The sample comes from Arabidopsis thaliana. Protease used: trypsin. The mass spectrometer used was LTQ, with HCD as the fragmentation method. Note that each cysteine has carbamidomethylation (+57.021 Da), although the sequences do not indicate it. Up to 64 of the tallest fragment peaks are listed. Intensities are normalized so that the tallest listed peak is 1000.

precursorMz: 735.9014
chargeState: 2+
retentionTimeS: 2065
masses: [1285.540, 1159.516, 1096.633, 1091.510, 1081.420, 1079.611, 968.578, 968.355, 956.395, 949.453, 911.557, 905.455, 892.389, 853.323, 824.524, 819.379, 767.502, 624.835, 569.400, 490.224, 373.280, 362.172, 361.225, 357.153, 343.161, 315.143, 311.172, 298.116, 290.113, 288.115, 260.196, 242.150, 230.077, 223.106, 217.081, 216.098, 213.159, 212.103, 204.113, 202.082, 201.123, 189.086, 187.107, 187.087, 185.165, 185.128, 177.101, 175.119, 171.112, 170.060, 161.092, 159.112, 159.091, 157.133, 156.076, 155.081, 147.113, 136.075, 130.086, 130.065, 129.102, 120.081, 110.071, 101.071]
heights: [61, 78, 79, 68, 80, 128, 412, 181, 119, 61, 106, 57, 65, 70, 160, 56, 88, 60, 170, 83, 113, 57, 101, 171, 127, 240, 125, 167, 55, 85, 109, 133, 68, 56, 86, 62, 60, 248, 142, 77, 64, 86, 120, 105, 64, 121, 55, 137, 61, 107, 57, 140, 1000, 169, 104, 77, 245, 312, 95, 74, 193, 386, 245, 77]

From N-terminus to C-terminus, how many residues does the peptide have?
It contains 14 residues.

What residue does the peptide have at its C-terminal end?
K (lysine).

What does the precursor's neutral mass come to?
Computed: 1469.788 Da. Method: (m/z − 1.00728) × 2.

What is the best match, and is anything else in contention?
STWQGSGPTPVLIK
Estimated probability: 0.99
Other contenders: n/a

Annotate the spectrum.
m/z 101.071: immonium Q
m/z 129.102: y1-18
m/z 130.086: y1-17
m/z 147.113: y1
m/z 159.091: immonium W
m/z 161.092: a2
m/z 189.086: b2
m/z 202.082: internal-GSG
m/z 260.196: y2
m/z 343.161: internal-SGPT
m/z 357.153: b3-18
m/z 373.280: y3
m/z 569.400: y5
m/z 767.502: y7
m/z 824.524: y8
m/z 911.557: y9
m/z 968.578: y10
m/z 1079.611: y11-17
m/z 1096.633: y11